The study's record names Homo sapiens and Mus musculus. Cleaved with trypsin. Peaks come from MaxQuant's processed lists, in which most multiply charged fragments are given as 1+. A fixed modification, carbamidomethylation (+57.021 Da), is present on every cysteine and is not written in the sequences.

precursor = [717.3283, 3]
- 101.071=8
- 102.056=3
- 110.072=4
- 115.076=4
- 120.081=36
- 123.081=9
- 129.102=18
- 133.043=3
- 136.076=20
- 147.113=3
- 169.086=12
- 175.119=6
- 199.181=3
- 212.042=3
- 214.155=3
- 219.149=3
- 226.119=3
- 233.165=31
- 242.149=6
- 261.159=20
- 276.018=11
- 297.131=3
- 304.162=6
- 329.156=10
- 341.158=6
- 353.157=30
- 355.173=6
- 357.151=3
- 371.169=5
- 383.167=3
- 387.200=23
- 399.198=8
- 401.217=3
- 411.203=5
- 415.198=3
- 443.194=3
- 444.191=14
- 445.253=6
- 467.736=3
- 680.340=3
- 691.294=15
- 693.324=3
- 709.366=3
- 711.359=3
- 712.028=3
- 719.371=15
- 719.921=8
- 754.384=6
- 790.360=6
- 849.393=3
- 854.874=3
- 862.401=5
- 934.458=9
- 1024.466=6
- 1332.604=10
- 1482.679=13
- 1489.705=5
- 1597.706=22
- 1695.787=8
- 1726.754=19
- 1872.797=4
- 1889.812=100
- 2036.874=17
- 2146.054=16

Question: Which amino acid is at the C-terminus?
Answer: The residue is arginine (R).

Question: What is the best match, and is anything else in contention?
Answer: LFYEDGSGEKSFVASNDER
Certainty: 99%
Not ruled out: none close

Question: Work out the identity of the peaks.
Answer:
1889.812,y17
120.081,imm. F
233.165,a2
1597.706,y15
136.076,imm. Y
261.159,b2
1726.754,y16
2036.874,y18
691.294,y6
1482.679,y14
175.119,y1
304.162,y2
1024.466,y9
790.360,y7
1872.797,y17-NH3
854.874,y16-H2O++
102.056,imm. E

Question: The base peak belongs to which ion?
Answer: That's y17 at m/z 1889.812, in other words the last 17 residues (YEDGSGEKSFVASNDER), charge 1+.

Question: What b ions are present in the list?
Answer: b2.

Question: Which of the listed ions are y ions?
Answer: y1, y2, y6, y7, y9, y14, y15, y16, y17 and y18.

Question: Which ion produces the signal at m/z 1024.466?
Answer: That peak, m/z 1024.466, is y9: the last 9 residues (SFVASNDER), charge 1+.